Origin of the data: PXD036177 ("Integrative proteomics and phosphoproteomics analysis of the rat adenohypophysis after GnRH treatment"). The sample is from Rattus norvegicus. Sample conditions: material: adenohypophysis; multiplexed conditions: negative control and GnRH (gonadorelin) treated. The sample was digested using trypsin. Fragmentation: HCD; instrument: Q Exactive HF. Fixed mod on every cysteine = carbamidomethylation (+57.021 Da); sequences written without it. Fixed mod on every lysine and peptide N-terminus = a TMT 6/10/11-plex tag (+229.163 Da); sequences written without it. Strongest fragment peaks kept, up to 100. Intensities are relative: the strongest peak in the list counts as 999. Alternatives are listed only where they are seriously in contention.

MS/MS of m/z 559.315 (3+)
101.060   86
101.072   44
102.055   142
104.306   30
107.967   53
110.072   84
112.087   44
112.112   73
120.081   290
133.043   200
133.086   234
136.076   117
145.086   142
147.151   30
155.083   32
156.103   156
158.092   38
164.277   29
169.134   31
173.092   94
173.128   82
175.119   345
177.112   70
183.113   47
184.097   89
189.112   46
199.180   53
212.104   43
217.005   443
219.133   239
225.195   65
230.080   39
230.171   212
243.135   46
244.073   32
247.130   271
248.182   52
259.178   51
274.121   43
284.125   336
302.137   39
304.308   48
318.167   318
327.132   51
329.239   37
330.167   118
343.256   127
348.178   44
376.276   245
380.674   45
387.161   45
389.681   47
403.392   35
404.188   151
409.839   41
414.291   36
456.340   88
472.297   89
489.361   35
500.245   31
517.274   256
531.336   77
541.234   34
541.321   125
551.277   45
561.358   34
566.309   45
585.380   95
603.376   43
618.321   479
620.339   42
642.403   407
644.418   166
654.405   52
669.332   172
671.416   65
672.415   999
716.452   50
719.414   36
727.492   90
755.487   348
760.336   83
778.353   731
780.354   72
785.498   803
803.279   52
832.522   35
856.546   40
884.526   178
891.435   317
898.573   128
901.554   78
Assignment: LESLLLCTLNDR, confident, 99%
PTMs: only the fixed ones
Calculated mass: 1674.9177 Da
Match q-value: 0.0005
Measured neutral mass: 1674.923 Da
Order not shown by the fragments: S3-L4, N10-D11
Annotated peaks:
102.055 → immonium E
112.087 → immonium R-NH3
133.043 → immonium C(cam)
158.092 → y1-NH3
175.119 → y1
230.171 → whole tag
274.121 → LC internal
330.167 → ESL internal
343.256 → b1
380.674 → y6-H2O 2+
387.161 → y3-NH3
389.681 → y6 2+
404.188 → y3
472.297 → b2
500.245 → y4-NH3
517.274 → y4
531.336 → a3
541.321 → b3-H2O
618.321 → y5
644.418 → a4
654.405 → b4-H2O
672.415 → b4
760.336 → y6-H2O
778.353 → y6
785.498 → b5
891.435 → y7
898.573 → b6